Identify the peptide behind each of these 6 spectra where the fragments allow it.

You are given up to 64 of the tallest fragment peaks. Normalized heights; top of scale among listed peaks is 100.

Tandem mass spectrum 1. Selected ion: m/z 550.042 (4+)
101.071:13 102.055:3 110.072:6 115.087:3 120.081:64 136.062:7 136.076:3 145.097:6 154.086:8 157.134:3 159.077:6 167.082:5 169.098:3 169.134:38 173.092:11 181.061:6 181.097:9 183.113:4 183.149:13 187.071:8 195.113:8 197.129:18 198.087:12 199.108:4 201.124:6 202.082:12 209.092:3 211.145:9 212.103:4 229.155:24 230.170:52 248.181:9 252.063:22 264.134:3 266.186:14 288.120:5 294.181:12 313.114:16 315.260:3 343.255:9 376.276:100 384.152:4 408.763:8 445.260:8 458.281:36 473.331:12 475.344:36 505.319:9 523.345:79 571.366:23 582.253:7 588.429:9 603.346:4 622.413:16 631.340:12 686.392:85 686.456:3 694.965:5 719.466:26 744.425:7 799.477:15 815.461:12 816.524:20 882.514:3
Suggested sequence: (+229.16)-LDLDLTADS(+79.97)QPPVFK(+229.16) (uncertain) or (+229.16)-LDLDLT(+79.97)ADSQPPVFK(+229.16) (uncertain)
Positional isomers that this scan does not fully resolve.
Neutral mass: 2196.139 Da
Peak assignments (top candidate): 376.276: y1 | 523.345: y2 | 622.413: y3 | 719.466: y4 | 816.524: y5 | 408.763: y5++ | 343.255: b1 | 458.281: b2 | 571.366: b3 | 686.392: b4 | 799.477: b5 | 882.514: b6-H2O | 315.260: a1 | 145.097: internal TA-CO | 159.077: internal AD-CO | 169.134: internal PV-CO | 173.092: internal TA | 187.071: internal AD | 195.113: internal PP | 197.129: internal PV | 288.120: internal TAD | 294.181: internal PPV | 101.071: imm Q | 120.081: imm F | 230.170: intact tag

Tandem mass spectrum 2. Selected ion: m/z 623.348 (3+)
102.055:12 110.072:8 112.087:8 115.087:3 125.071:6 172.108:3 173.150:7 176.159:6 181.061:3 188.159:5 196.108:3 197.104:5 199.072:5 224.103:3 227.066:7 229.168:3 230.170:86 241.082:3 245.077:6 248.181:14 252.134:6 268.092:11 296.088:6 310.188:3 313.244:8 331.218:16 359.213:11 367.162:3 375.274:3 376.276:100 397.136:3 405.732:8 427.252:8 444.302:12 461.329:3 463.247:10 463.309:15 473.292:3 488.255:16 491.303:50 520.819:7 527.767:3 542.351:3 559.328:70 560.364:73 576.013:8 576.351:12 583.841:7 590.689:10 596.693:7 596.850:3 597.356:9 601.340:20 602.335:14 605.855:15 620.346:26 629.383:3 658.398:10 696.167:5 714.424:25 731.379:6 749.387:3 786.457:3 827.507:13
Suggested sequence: (+229.16)-EELLLGRTS(+79.97)PSK(+229.16) (probable) or (+229.16)-EELLLGRT(+79.97)SPSK(+229.16) (outside chance)
Positional isomers that this scan does not fully resolve.
Modifications: a TMT 6/10/11-plex tag on the N-terminus, phosphorylation on S9 and a TMT 6/10/11-plex tag on K12
Molecular formula: C73[13C]8H141N18[15N]2O27P
Intensity explained: 53%
Neutral mass: 1867.022 Da
Order not shown by the fragments: G6-R7, T8-S9
Peak assignments (top candidate): 376.276: y1 | 463.309: y2 | 560.364: y3 | 359.213: b1 | 488.255: b2 | 601.340: b3 | 714.424: b4 | 827.507: b5 | 520.819: b7++ | 542.351: y3-H2O | 629.383: y4-H3PO4 | 605.855: b9-H3PO4++ | 331.218: a1 | 590.689: precursor-H3PO4+++ | 102.055: imm E | 112.087: imm R-NH3 | 230.170: intact tag | 602.335: b3 iso1

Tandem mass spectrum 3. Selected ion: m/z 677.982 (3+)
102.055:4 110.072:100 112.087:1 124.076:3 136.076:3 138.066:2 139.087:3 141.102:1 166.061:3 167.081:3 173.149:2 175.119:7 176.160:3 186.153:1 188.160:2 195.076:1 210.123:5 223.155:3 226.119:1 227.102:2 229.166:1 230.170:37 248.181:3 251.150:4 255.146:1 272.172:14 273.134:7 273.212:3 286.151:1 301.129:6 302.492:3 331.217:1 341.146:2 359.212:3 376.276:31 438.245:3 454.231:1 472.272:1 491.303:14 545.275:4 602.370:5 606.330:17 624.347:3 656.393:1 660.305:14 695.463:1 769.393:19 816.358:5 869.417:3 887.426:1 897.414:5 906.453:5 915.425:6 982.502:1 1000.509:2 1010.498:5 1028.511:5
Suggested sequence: (+229.16)-EGEDSS(+79.97)VIHYDDK(+229.16) (uncertain) or (+229.16)-EGEDS(+79.97)SVIHYDDK(+229.16) (uncertain)
Positional isomers that this scan does not fully resolve.
Neutral mass: 2030.924 Da
Peak assignments (top candidate): 376.276: y1 | 491.303: y2 | 606.330: y3 | 769.393: y4 | 906.453: y5 | 359.212: b1 | 545.275: b3 | 660.305: b4 | 816.358: b6-H3PO4 | 915.425: b7-H3PO4 | 1028.511: b8-H3PO4 | 331.217: a1 | 223.155: internal IH-CO | 251.150: internal IH | 273.134: internal HY-CO | 301.129: internal HY | 102.055: imm E | 110.072: imm H | 136.076: imm Y | 230.170: intact tag

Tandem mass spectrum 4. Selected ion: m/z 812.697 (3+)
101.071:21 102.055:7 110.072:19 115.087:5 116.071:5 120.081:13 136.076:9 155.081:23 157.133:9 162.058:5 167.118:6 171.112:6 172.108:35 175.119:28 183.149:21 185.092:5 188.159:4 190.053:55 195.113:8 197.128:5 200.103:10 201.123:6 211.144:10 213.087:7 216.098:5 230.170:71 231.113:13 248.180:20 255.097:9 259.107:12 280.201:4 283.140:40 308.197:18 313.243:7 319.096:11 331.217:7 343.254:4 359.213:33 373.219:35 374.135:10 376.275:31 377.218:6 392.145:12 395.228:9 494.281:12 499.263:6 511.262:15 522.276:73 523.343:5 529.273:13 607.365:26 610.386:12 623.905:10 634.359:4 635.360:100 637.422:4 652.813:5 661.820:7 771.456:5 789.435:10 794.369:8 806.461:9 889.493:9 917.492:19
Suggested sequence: unassigned
Neutral mass: 2435.069 Da

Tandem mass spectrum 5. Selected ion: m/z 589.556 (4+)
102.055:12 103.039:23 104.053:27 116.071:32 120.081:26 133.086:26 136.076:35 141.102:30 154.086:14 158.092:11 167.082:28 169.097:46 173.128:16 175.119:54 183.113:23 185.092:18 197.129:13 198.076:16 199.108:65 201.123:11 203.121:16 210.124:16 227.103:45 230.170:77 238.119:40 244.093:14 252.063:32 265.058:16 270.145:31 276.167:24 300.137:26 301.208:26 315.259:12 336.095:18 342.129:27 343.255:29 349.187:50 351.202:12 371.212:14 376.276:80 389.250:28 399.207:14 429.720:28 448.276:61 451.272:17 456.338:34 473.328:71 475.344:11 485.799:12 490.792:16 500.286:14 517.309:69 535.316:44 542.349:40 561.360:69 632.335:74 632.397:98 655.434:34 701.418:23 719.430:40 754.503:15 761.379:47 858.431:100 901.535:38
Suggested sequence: unassigned
Neutral mass: 2354.195 Da

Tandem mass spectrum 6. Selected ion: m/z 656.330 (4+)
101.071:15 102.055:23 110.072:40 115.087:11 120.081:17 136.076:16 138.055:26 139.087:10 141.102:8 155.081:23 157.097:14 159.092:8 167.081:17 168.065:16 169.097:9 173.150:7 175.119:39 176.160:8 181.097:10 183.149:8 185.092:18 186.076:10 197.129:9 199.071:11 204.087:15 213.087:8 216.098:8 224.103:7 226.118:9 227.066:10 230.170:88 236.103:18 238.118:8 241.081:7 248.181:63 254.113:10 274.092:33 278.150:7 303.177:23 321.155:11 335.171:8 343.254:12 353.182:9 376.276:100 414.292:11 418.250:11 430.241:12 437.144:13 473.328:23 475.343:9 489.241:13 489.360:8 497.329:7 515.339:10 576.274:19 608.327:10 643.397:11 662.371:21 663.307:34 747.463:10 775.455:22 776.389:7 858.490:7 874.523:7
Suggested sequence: (+229.16)-IATQSQIT(+79.97)PPGTPSSALSSGEQR (outside chance) or (+229.16)-IATQSQITPPGT(+79.97)PSSALSSGEQR (outside chance) or (+229.16)-IATQSQITPPGTPSS(+79.97)ALSSGEQR (outside chance) or (+229.16)-IATQSQITPPGTPS(+79.97)SALSSGEQR (outside chance)
Positional isomers that this scan does not fully resolve.
Neutral mass: 2621.291 Da
Peak assignments (top candidate): 175.119: y1 | 303.177: y2 | 489.241: y4 | 576.274: y5 | 663.307: y6 | 776.389: y7 | 343.254: b1 | 414.292: b2 | 515.339: b3 | 643.397: b4 | 858.490: b6 | 497.329: b3-H2O | 101.071: imm Q | 102.055: imm E | 230.170: intact tag

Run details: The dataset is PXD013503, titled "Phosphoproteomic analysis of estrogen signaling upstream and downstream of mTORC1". This one is from Homo sapiens. The instrument in this experiment was Q Exactive.